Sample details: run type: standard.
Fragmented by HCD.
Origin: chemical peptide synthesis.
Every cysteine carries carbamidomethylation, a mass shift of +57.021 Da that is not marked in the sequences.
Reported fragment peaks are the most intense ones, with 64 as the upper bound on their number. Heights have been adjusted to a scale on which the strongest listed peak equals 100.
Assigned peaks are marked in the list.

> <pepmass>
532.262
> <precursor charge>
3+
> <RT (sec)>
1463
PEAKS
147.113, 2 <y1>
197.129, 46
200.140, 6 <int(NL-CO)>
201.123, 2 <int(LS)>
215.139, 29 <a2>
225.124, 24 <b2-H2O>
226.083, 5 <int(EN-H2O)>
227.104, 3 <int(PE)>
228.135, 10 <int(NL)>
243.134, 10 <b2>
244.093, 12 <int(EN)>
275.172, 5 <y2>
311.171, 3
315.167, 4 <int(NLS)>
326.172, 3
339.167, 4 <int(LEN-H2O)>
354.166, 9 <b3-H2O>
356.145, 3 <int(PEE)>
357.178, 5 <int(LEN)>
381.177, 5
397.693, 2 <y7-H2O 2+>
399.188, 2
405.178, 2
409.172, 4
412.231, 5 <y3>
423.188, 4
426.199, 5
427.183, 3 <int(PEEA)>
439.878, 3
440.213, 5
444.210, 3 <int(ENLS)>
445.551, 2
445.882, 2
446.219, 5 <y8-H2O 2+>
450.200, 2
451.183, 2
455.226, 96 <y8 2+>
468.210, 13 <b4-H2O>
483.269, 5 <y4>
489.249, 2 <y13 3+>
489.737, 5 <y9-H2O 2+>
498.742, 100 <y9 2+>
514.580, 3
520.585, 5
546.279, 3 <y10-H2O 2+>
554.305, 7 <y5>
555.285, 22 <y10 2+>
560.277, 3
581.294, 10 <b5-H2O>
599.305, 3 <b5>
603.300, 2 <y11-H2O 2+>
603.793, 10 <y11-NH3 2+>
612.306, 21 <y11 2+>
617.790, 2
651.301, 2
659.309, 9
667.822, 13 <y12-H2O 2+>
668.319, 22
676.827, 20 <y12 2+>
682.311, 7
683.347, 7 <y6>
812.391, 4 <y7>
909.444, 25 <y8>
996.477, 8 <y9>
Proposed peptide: ELENLSPEEAAHQK
Confidence: 99%
Calculated mass: 1593.7635 Da; Intensity explained: 79%; Bond coverage: 13 of 13; Order not fixed by the main ion series: none